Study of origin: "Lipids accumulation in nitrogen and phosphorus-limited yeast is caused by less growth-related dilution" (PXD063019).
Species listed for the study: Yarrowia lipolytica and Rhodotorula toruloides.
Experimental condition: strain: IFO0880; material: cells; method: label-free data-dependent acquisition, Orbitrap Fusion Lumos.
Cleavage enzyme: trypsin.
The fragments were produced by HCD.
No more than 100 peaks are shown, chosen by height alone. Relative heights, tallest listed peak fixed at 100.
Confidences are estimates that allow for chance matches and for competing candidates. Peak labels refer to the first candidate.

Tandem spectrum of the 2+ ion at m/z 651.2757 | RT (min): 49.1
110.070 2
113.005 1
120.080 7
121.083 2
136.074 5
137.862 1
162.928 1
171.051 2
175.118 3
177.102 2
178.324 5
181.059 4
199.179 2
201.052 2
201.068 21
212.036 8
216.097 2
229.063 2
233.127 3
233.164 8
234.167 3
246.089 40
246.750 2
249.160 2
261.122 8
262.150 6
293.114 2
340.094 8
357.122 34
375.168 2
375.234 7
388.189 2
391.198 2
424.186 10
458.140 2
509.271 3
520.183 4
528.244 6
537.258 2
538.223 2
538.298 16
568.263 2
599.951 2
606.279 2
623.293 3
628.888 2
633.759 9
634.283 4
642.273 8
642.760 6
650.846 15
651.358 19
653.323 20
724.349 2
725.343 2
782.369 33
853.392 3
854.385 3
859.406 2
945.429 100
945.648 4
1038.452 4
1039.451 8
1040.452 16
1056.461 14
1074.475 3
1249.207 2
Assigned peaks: 175.118 (y1+ +R); 262.150 (y2+ +S); 375.234 (y3+ +I); 538.298 (y4+ +Y); 653.323 (y5+ +D); 782.369 (y6+ +E); 945.429 (y7+ +Y); 357.122 (b2+ +C[+125.0477]Q); 520.183 (b3+ +Y); 1056.461 (y8-NH3+); 528.244 (y8-H2O++); 340.094 (b2-NH3+); 201.068 (a1+); 642.273 (prec-H2O++); 642.760 (prec-NH3++); 293.114 (internal YE); 136.074 (imm(Y))
ID: C[+125.0477]QYEDYISR
Estimated probability: 0.99
Modifications: N-ethylmaleimide on C1; Molecular formula: C56H80N14O20S; Error: -2.0 ppm; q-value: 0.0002; Residues whose order the peaks leave open: C1-Q2